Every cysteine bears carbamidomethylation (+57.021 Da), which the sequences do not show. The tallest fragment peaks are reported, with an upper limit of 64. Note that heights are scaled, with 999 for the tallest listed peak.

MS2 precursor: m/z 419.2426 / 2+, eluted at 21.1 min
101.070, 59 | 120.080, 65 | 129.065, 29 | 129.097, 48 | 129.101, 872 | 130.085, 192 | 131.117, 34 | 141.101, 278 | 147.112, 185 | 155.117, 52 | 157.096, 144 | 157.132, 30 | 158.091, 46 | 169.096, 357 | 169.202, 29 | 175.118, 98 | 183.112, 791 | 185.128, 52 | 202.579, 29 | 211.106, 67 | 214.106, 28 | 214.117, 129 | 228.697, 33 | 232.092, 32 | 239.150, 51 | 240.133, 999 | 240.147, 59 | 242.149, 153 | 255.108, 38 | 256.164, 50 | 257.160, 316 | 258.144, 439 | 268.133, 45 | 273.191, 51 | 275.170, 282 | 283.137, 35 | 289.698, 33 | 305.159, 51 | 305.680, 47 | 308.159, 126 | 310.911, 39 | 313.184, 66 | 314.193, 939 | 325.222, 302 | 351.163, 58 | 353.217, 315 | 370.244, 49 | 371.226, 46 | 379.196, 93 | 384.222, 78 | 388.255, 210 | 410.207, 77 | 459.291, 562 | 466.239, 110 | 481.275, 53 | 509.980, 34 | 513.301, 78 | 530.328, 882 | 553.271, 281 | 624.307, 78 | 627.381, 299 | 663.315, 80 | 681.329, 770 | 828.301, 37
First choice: (pyro)-EVPAAIQK
ID confidence: more likely than not
Observed mass: 836.471 Da
Assigned peaks: imm Q 101.070, y1-18 129.101, y1-17 130.085, int(PA-28) 141.101, y1 147.112, int(AI-28) 157.132, int(PA) 169.096, a2 183.112, int(AI) 185.128, b2 211.106, int(PAA) 240.133, int(IQ) 242.149, int(AAI) 256.164, y2-18 257.160, y2-17 258.144, y2 275.170, y6-17^2 305.680, b3 308.159, int(AIQ) 313.184, y6^2 314.193, int(PAAI) 353.217, y3-18 370.244, y3-17 371.226, b4 379.196, int(AAIQ) 384.222, y3 388.255, y4 459.291, int(PAAIQ) 481.275, y5-17 513.301, y5 530.328, y6 627.381

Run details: Digested with trypsin. Spectra from Orbitrap Fusion Lumos, fragmentation method HCD.